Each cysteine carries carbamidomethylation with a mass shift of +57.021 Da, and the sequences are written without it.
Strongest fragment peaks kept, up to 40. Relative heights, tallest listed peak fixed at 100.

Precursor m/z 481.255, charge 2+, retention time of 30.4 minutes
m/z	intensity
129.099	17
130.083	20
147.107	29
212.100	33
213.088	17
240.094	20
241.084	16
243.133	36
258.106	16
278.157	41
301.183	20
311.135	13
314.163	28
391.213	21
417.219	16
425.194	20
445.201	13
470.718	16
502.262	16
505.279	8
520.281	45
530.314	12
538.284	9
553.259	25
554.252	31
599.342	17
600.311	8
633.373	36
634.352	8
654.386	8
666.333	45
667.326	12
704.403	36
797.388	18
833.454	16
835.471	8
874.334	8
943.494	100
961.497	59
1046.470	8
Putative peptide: QEALELMK, probability 99%
PTMs: none; Molecular formula: C41H72N10O14S; Calculated monoisotopic mass: 960.4950 Da; Explained intensity: 47%; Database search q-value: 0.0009; Protein match: Biotinidase (Btd, Q8CIF4); Position in protein: 57-64; Species: Mus musculus; Neutral mass: 960.495 Da
Peaks accounted for:
- 278.157: y2 +MK
- 520.281: y4 +EL
- 633.373: y5 +L
- 704.403: y6 +A
- 833.454: y7 +E
- 417.219: y7^2
- 258.106: b2 +QE
- 502.262: y4-H2O
- 240.094: b2-H2O
- 241.084: b2-NH3
- 311.135: b3-H2O
- 553.259: b5-H2O
- 554.252: b5-NH3
- 666.333: b6-H2O
- 667.326: b6-NH3
- 797.388: b7-H2O
- 243.133: LE internal

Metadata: Source organism: Mus musculus. Digestion: trypsin. Instrument = TripleTOF 5600.